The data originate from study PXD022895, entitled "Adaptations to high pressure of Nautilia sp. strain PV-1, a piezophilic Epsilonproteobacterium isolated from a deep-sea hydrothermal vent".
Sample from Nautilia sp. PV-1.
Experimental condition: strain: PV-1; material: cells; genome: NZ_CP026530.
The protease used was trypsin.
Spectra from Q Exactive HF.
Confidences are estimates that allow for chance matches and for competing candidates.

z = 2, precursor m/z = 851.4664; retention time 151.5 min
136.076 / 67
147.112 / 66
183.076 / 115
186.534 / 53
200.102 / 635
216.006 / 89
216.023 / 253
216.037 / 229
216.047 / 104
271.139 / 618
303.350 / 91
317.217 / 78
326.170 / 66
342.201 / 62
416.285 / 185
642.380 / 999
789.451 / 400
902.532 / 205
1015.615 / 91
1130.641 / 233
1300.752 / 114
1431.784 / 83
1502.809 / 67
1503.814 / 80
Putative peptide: AQAMGLDLLFPEVGLK (secure, 99%)
Elemental formula: C78H128N18O22S; Theoretical neutral mass: 1700.9171 Da; Mass error: +0.7 ppm; Intensity explained: 79%; Backbone bonds with an ion: 11 of 15; Protein match: Ribonucleoside-diphosphate reductase subunit beta (NAMH_0404, B9L869); Position in protein: 294-309
Peak assignments: y1 (147.11) | b2-NH3 (183.08) | b2 (200.10) | b3 (271.14) | y3 (317.22) | internal-PEV (326.17) | internal-LDL (342.20) | y4 (416.29) | y6 (642.38) | y7 (789.45) | y8 (902.53) | y9 (1015.62) | y10 (1130.64) | y12 (1300.75) | y13 (1431.78)